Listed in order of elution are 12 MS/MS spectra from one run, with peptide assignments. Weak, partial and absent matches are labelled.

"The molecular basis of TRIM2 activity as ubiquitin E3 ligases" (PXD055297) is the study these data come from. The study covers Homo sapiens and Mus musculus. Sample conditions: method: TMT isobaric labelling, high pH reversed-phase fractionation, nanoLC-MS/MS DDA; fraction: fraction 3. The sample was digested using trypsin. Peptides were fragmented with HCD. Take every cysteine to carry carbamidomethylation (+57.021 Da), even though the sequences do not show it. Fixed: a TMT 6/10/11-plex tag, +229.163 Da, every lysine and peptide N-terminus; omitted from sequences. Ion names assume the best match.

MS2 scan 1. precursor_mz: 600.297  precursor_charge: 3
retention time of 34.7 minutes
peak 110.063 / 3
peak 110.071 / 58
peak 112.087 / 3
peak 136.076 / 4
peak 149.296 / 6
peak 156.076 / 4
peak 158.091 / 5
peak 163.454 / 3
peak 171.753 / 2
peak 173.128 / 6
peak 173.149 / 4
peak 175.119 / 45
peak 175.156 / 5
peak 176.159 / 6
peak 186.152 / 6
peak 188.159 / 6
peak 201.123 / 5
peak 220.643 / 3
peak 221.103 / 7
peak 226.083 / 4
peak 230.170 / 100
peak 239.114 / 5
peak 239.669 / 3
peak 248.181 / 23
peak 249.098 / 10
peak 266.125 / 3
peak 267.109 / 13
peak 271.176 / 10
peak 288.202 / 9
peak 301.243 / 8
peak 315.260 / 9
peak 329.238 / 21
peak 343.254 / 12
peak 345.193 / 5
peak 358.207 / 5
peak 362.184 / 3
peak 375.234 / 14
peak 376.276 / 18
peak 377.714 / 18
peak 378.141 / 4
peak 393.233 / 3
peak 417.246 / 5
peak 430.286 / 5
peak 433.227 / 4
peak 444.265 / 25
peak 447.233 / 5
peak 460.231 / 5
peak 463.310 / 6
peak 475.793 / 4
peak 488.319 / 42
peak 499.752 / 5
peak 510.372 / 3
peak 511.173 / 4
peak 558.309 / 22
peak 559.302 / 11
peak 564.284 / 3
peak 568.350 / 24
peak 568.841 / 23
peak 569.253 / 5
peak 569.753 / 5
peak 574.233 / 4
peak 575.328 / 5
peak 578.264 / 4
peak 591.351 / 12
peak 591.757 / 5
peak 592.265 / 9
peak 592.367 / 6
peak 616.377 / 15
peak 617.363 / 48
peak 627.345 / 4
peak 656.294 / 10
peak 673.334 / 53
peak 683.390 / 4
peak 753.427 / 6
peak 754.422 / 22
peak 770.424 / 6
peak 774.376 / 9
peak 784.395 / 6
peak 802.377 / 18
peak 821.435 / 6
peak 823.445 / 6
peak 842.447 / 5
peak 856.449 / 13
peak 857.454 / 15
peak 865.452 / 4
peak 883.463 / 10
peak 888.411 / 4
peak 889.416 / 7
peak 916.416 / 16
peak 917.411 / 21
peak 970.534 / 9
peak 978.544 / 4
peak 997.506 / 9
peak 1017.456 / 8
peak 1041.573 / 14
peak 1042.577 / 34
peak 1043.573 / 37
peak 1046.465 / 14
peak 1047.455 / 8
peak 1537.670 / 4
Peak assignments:
imm. H	110.071
imm. R-NH3	112.087
y1-NH3	158.091
internal LS-CO	173.128
y1	175.119
internal LS	201.123
cleaved tag	230.170
internal EH-CO	239.114
internal EH-H2O	249.098
internal EH	267.109
y2-NH3	271.176
y2	288.202
a1	301.243
b1	329.238
y3-NH3	358.207
y3	375.234
y6++	377.714
y7-H2O++	433.227
b2	444.265
y4	488.319
b3	558.309
y5	617.363
b4	673.334
y6	754.422
b5	802.377
y7-H2O	865.452
y7	883.463
b6	916.416
y8	997.506
Potential peptides:
1. VDNDENEHQ[Deamidated]LSLR (confident)
Neutral mass: 1797.869 Da

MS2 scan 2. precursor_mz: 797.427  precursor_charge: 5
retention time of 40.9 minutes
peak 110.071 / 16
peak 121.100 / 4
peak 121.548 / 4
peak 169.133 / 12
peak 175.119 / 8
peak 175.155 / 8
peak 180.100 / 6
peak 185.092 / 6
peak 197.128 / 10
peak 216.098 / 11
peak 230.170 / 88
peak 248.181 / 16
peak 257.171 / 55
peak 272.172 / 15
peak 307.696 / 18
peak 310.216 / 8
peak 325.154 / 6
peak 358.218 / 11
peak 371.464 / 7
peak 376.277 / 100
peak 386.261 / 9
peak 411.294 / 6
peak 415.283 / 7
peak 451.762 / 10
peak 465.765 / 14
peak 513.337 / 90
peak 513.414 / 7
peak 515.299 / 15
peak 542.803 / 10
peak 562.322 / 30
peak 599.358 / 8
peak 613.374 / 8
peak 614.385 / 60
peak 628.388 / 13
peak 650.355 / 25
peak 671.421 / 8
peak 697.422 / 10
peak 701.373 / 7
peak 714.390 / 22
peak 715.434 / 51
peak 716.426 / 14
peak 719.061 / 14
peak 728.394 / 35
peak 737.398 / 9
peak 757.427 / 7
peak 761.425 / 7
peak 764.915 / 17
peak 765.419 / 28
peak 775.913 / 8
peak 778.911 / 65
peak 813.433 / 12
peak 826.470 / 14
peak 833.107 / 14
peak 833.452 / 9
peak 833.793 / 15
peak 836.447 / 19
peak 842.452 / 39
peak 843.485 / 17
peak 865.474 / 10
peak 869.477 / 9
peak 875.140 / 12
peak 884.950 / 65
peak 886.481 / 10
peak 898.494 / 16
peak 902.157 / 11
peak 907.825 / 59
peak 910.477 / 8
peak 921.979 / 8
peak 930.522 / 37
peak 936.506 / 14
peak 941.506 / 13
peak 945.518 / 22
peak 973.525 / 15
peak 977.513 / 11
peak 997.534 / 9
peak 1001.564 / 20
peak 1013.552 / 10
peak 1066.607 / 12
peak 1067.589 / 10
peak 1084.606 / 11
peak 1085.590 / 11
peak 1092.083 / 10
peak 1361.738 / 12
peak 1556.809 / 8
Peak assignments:
imm. H	110.071
internal PV-CO	169.133
internal PS	185.092
internal PV	197.128
internal SQ	216.098
cleaved tag	230.170
y2++	257.171
y3++	307.696
internal PVI	310.216
y4++	358.218
y1	376.277
b6++	451.762
y6++	465.765
y2	513.337
b3	562.322
y3	614.385
b10++	650.355
y4-H2O	697.422
b11++	714.390
y4	715.434
b16+++	728.394
b12++	778.911
b19+++	813.433
y5-NH3	826.470
b20+++	842.452
y5	843.485
b14++	884.950
b22+++	907.825
y6	930.522
b23+++	945.518
y7	1001.564
y8-CH4SO	1084.606
b16++	1092.083
b12	1556.809
Potential peptides:
1. GFQPSRPTAQQEPDGKPASSPVIM[Oxidation]ASQTTHK selected as M+1 (fairly confident)
2. GFQPSRPTAQQEPDGKP[Oxidation]ASSPVIMASQTTHK selected as M+1 (doubtful)
3. GFQPSRPTAQQEPDGKPASSP[Oxidation]VIMASQTTHK selected as M+1 (doubtful)
The site of the modification is ambiguous.
Taxon: Mus musculus
Neutral mass: 3982.099 Da (M+1 peak)

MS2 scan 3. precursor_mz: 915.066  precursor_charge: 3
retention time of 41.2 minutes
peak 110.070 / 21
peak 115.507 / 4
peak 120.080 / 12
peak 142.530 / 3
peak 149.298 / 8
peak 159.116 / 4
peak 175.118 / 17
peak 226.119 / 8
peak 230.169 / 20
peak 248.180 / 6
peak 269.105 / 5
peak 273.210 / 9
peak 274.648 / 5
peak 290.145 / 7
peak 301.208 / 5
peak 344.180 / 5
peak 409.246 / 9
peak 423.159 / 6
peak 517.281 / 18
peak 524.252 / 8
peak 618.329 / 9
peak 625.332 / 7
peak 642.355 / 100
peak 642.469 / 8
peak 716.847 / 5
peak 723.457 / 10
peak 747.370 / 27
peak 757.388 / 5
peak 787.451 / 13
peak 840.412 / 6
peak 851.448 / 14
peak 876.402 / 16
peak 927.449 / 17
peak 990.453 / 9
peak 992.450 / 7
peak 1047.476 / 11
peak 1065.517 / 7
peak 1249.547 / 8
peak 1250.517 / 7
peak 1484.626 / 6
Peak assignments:
imm. H	110.070
imm. F	120.080
y1	175.118
internal PQ	226.119
cleaved tag	230.169
a1	273.210
b1	301.208
b3	517.281
b4	618.329
y5-NH3	625.332
y5	642.355
b5	747.370
y6	757.388
b6	876.402
b7	990.453
b8	1047.476
b10	1249.547
Potential peptides:
1. ASETEENGSDSFM[Oxidation]HSMDPQLER selected as M+1 (leaning)
2. ASETEENGSDSFMHSM[Oxidation]DPQLER selected as M+1 (doubtful)
The site of the modification is ambiguous.
Neutral mass: 2742.176 Da (M+1 peak)

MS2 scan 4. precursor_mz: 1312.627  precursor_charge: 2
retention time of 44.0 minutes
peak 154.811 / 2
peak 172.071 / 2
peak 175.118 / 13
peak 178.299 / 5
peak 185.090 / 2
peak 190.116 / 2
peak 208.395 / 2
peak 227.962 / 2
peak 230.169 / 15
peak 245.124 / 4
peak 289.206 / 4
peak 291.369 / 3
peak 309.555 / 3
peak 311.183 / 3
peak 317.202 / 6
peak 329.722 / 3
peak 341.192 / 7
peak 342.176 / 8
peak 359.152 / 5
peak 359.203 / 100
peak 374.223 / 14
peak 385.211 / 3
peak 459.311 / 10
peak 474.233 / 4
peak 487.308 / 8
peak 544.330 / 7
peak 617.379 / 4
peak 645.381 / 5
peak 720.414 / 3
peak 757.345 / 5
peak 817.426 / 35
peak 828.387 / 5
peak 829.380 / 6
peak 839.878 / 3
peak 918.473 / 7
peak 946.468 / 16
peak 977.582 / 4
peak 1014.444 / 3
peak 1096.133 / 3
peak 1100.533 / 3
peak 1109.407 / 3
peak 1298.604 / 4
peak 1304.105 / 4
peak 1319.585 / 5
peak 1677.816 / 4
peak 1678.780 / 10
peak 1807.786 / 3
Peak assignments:
internal NG	172.071
y1	175.118
internal PS	185.090
cleaved tag	230.169
y2-NH3	245.124
a1	289.206
b1	317.202
y3-H2O	341.192
y3-NH3	342.176
y3	359.203
b2	374.223
a3	459.311
y4	474.233
b3	487.308
b4	544.330
a5	617.379
b5	645.381
y7	757.345
b7	817.426
y8	828.387
a8	918.473
b8	946.468
y10	1014.444
b10	1100.533
y13	1298.604
Potential peptides:
1. SGIGTGDEPGPQGLNGEAGPEDPSR selected as M+1 (leaning)
2. SGIGTGDEPGPQGLN[Deamidated]GEAGPEDPSR (doubtful)
3. SGIGTGDEPGPQ[Deamidated]GLNGEAGPEDPSR (doubtful)
The extra dalton could be deamidation or an isotope peak.
Taxon: Mus musculus
Neutral mass: 2623.239 Da (M+1 peak)

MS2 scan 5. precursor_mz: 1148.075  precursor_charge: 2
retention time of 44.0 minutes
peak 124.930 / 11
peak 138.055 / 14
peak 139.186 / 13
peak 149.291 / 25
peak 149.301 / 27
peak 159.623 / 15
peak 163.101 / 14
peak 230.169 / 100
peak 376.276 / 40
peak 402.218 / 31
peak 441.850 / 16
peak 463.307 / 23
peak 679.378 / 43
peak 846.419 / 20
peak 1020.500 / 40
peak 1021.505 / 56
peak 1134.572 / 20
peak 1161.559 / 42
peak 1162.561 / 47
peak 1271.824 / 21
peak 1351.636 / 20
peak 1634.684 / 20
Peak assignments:
cleaved tag	230.169
y1	376.276
b2	402.218
y2	463.307
y4	679.378
b7	846.419
y7	1020.500
y7 iso1	1021.505
b10	1161.559
b10 iso1	1162.561
Potential peptides:
1. GDASASQVTDIPEDSESK selected as M+1 (fairly confident)
Taxon: Mus musculus
Neutral mass: 2294.135 Da (M+1 peak)

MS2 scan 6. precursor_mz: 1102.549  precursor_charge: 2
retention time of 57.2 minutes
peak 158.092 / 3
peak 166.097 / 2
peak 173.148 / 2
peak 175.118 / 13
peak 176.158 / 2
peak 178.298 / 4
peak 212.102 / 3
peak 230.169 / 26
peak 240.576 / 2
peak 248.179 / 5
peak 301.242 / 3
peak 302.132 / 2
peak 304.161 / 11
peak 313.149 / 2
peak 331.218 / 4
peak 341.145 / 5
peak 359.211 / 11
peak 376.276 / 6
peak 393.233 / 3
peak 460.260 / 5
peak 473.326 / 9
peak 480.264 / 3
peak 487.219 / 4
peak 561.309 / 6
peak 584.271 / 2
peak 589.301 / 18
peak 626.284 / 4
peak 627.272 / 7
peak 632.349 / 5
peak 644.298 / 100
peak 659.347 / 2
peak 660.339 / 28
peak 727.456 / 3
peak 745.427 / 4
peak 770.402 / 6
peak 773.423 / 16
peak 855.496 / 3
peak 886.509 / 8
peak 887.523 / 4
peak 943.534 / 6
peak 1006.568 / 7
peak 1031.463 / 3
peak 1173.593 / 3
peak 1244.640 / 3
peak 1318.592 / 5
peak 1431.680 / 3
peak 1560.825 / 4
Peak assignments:
y1-NH3	158.092
y1	175.118
internal PGG	212.102
cleaved tag	230.169
internal TEA	302.132
y2	304.161
a1	331.218
internal PGGE	341.145
b1	359.211
b2	460.260
a3	561.309
b3	589.301
y6-H2O	626.284
y6-NH3	627.272
y6	644.298
b4	660.339
a5	745.427
b5	773.423
b6	886.509
b7	943.534
Potential peptides:
1. ETEAILGTEAVTDPGGEER selected as M+1 (confident)
Taxon: Mus musculus
Neutral mass: 2203.083 Da (M+1 peak)

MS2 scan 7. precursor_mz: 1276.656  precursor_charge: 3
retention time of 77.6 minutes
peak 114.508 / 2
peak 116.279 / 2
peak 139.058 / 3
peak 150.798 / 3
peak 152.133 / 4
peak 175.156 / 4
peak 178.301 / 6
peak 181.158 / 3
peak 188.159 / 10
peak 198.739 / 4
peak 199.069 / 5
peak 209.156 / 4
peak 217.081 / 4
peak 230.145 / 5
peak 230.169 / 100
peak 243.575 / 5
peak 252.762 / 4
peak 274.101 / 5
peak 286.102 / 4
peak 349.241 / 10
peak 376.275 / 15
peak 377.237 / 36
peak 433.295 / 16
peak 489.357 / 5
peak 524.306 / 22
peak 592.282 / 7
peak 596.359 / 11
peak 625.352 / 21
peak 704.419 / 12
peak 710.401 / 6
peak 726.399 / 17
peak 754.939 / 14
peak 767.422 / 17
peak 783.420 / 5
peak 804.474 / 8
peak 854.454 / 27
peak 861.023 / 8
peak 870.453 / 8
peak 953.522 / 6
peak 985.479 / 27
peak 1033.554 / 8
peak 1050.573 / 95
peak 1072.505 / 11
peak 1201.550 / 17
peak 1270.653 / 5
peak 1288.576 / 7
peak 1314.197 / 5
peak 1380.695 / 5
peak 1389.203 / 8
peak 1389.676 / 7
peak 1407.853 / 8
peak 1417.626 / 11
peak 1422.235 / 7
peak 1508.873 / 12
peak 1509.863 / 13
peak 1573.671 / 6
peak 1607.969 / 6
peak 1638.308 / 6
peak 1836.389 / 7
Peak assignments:
internal SE-H2O	199.069
internal SE	217.081
cleaved tag	230.169
internal SGE	274.101
a1	349.241
y1	376.275
b1	377.237
y2	433.295
b2	524.306
y3	596.359
b3	625.352
y9++	704.419
y4	710.401
b4	726.399
y10++	754.939
y5	767.422
b5	783.420
y11++	804.474
y6	854.454
y12++	861.023
b6	870.453
y7	953.522
b7	985.479
y8-NH3	1033.554
y8	1050.573
b8	1072.505
b9	1201.550
b10	1288.576
b11	1417.626
y10	1508.873
y10 iso1	1509.863
b13-H2O	1573.671
Potential peptides:
1. FFTTGSDSESESSLSGEELVTKPVSGNYGK selected as M+1 (confident)
Taxon: Mus musculus
Neutral mass: 3826.946 Da (M+1 peak)

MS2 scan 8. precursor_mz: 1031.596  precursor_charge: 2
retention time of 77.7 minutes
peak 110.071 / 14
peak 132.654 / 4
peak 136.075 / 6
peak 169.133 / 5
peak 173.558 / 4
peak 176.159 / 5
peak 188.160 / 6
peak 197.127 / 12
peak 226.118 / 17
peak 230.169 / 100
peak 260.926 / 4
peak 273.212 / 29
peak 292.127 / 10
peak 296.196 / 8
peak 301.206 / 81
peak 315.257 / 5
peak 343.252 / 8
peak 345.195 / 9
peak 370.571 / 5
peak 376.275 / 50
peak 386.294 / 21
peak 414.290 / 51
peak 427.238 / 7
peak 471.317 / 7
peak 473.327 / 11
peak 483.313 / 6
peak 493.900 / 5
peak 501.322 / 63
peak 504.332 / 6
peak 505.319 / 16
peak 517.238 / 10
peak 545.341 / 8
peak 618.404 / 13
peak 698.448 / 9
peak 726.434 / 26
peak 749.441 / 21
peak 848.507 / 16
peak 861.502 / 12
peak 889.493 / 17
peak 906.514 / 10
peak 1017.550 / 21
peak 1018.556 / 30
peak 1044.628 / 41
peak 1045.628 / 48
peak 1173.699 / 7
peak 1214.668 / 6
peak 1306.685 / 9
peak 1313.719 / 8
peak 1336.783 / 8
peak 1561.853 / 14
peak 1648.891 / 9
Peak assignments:
imm. Y	136.075
internal PV-CO	169.133
internal PV	197.127
internal PQ	226.118
cleaved tag	230.169
a1	273.212
internal QY	292.127
internal PVV	296.196
b1	301.206
y1	376.275
a2	386.294
b2	414.290
internal PVVM	427.238
a3	473.327
b3-H2O	483.313
b3	501.322
y2	505.319
internal PQYQ	517.238
y3	618.404
b5	726.434
y4	749.441
y5	848.507
a6	861.502
b6	889.493
b7	1017.550
b7 iso1	1018.556
y7	1044.628
y7 iso1	1045.628
Potential peptides:
1. AISPQYQPVVMLEK selected as M+1 (confident)
Taxon: Mus musculus
Neutral mass: 2061.177 Da (M+1 peak)

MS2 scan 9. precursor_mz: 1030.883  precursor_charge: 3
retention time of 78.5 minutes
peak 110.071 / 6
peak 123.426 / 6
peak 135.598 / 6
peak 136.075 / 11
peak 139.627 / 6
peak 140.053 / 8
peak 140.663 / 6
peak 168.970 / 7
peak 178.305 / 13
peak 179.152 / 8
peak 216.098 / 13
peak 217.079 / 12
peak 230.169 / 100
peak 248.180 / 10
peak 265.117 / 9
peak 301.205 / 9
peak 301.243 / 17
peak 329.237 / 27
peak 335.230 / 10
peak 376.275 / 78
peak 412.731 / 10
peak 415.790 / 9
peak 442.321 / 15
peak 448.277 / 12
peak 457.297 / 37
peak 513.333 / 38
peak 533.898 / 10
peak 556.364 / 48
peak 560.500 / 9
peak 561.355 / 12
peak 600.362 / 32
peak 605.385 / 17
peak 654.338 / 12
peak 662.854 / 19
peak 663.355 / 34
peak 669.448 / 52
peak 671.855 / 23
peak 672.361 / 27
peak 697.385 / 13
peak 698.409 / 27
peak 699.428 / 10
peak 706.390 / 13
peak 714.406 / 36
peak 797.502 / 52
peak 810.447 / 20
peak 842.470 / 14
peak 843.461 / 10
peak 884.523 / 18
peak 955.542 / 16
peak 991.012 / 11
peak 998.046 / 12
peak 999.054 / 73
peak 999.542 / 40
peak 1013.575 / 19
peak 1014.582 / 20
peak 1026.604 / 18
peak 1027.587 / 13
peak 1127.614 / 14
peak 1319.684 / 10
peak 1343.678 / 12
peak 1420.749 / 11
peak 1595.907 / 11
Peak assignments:
imm. H	110.071
imm. Y	136.075
internal QS	216.098
internal SE	217.079
cleaved tag	230.169
internal TY	265.117
a1	301.243
b1	329.237
y1	376.275
y5-H2O++	412.731
b2	457.297
y2	513.333
b3	556.364
y3	600.362
b4	669.448
y4-NH3	697.385
y4	714.406
b5	797.502
y5	842.470
b6	884.523
y6	955.542
b7	1013.575
b7 iso1	1014.582
y7	1026.604
b8	1127.614
Potential peptides:
1. VQVLQSENNTLQSTYEALQNSHK selected as M+1 (confident)
Taxon: Mus musculus
Neutral mass: 3089.627 Da (M+1 peak)

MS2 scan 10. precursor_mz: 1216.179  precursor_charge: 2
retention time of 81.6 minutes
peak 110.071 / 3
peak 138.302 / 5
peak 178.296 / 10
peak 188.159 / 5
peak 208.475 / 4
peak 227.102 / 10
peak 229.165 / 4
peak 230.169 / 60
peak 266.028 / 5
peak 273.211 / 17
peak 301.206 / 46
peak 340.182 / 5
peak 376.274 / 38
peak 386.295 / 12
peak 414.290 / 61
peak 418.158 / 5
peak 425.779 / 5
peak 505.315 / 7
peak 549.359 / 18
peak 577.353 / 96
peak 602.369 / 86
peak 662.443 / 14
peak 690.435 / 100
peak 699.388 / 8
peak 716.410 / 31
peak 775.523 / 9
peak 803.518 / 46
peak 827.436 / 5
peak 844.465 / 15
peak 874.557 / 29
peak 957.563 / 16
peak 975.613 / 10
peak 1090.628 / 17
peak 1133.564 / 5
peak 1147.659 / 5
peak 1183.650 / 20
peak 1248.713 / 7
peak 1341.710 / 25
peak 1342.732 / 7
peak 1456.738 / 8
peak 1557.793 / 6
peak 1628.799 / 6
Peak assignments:
internal PE	227.102
cleaved tag	230.169
a1	273.211
b1	301.206
y1	376.274
a2	386.295
b2	414.290
y2	505.315
a3	549.359
b3	577.353
y3	602.369
a4	662.443
b4	690.435
y4-NH3	699.388
y4	716.410
a5	775.523
b5	803.518
y5-NH3	827.436
y5	844.465
b6	874.557
y6	957.563
b7	975.613
b8	1090.628
b9	1147.659
y8	1183.650
b10	1248.713
y10	1341.710
y11	1456.738
y12	1557.793
Potential peptides:
1. ALYLIATN[Deamidated]GTPELQNPEK (confident)
Neutral mass: 2430.343 Da

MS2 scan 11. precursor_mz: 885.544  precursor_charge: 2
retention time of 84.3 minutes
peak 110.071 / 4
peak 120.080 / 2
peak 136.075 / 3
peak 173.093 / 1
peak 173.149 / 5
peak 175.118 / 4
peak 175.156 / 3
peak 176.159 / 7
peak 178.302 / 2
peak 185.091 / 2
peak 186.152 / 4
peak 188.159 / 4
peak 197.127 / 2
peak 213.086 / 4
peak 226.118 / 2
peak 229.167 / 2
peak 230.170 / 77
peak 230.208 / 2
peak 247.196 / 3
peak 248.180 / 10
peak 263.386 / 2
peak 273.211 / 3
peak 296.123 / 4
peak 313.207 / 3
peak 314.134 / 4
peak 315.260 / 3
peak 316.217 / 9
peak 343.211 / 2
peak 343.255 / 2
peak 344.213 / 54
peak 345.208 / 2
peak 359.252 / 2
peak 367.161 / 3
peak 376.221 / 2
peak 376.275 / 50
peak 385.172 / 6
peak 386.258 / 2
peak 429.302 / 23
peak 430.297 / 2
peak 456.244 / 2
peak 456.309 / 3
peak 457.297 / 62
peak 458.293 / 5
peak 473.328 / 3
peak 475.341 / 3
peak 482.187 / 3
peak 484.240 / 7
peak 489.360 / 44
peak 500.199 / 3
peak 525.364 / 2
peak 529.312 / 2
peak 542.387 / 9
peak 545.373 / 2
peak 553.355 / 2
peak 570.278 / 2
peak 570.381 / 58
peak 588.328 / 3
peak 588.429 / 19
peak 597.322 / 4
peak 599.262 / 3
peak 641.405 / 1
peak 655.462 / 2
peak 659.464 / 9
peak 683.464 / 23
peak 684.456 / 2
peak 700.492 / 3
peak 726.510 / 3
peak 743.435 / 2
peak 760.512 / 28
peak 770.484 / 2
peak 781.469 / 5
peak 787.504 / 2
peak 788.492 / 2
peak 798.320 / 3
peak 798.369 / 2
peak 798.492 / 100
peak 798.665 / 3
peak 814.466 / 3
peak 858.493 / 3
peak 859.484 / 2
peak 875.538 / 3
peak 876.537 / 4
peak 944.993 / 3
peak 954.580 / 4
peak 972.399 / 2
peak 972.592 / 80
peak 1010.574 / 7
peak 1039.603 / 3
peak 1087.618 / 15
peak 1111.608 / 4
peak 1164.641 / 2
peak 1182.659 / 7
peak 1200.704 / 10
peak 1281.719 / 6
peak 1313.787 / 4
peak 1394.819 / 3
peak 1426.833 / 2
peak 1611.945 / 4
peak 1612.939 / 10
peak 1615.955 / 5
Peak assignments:
internal TA	173.093
internal DP-CO	185.091
internal DP	213.086
cleaved tag	230.170
internal PDT-H2O	296.123
internal PDT	314.134
a1	316.217
b1	344.213
y1-NH3	359.252
y1	376.275
internal PDTA	385.172
a2	429.302
b2	457.297
internal PDTAV	484.240
y2	489.360
a3	542.387
b3-NH3	553.355
b3	570.381
y3	588.429
internal PDTAVL	597.322
y4	659.464
b4	683.464
y5	760.512
b5-NH3	781.469
b5	798.492
y6	875.538
precursor-H2O++	876.537
y7-H2O	954.580
y7	972.592
b7	1010.574
y8	1087.618
b9-H2O	1164.641
b9	1182.659
y9	1200.704
b10	1281.719
y10	1313.787
b11	1394.819
Potential peptides:
1. NLLLDPDTAVLK (confident)
Neutral mass: 1769.073 Da

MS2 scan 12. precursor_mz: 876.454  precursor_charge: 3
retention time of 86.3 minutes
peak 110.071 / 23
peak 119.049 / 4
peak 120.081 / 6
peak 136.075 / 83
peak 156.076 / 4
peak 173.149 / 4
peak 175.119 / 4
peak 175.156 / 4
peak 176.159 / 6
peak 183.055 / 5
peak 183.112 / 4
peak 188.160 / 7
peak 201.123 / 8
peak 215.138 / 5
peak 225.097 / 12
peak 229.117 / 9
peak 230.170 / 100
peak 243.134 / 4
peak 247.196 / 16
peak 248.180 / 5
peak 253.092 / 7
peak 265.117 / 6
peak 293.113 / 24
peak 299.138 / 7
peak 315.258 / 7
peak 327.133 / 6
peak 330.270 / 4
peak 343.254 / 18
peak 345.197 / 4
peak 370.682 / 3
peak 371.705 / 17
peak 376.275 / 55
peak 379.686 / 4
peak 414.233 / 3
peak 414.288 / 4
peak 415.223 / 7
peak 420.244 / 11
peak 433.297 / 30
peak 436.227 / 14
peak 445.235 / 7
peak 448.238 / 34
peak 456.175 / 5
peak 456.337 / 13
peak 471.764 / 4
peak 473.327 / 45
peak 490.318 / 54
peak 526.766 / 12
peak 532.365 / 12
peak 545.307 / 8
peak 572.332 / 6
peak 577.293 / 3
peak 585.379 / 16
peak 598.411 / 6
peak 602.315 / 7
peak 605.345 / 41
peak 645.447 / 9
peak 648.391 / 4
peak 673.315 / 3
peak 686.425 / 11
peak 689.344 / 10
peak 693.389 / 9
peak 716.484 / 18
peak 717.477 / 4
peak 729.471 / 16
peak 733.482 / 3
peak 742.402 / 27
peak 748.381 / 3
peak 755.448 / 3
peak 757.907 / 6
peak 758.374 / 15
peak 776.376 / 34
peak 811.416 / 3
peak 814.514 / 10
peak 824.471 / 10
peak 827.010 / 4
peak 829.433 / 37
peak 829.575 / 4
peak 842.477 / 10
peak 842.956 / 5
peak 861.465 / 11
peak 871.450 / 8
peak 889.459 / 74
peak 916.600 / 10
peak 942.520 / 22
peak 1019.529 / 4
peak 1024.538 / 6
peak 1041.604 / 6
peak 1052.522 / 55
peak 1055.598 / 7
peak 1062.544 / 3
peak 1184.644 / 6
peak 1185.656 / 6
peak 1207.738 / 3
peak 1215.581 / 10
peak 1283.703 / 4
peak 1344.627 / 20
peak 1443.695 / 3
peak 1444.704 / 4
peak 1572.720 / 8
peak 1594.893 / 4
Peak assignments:
imm. H	110.071
imm. Y	136.075
internal SL-H2O	183.112
internal SL	201.123
internal EI-CO	215.138
internal SH	225.097
internal EV	229.117
cleaved tag	230.170
internal EI	243.134
internal HD	253.092
internal YE-CO	265.117
internal YE	293.113
internal YY-CO	299.138
internal YY	327.133
y4++	371.705
y1	376.275
y5++	415.223
a1	420.244
b1	448.238
internal YYE	456.175
y6++	471.764
y2	490.318
b3	602.315
y3	605.345
b4	689.344
y4	742.402
a5	748.381
b5	776.376
y5-H2O	811.416
y5	829.433
a6	861.465
b6-H2O	871.450
b6	889.459
y6	942.520
b7	1052.522
y7	1055.598
y8	1184.644
y8 iso1	1185.656
b8	1215.581
y9	1283.703
b9	1344.627
b10	1443.695
b10 iso1	1444.704
Potential peptides:
1. W[Dioxidation]PGSSLYYEVEILSHDNK (fairly confident)
Taxon: Mus musculus
Neutral mass: 2626.340 Da